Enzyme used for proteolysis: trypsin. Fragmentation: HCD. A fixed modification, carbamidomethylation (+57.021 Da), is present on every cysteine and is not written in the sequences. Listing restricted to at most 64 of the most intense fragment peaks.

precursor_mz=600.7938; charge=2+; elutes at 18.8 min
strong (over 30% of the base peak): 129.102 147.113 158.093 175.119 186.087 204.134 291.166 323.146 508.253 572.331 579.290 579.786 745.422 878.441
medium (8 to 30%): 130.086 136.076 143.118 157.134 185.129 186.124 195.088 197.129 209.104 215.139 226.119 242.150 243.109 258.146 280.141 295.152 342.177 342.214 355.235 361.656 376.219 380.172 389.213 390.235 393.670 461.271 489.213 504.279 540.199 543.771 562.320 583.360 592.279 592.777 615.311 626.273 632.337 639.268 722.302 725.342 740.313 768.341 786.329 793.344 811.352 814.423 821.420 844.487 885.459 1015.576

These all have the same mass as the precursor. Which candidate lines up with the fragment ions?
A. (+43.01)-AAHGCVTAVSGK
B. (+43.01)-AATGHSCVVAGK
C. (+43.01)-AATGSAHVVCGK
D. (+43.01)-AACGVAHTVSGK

A
The b and y ion matches total 17 for A, 5 for B, 5 for C and 8 for D.

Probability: 99%
Annotation: 129.102 -> y1-H2O; 130.086 -> y1-NH3; 147.113 -> y1; 158.093 -> a2; 186.087 -> b2; 186.124 -> y2-H2O; 195.088 -> int. HG; 204.134 -> y2; 209.104 -> int. AH; 258.146 -> int. AVS; 291.166 -> y3; 295.152 -> a3; 323.146 -> b3; 361.656 -> b7-H2O^2+; 380.172 -> b4; 390.235 -> y4; 461.271 -> y5; 508.253 -> y10^2+; 540.199 -> b5; 543.771 -> y11^2+; 562.320 -> y6; 592.279 -> precursor-NH3^2+; 639.268 -> b6; 722.302 -> b7-H2O; 740.313 -> b7; 793.344 -> b8-H2O; 811.352 -> b8; 821.420 -> y8; 878.441 -> y9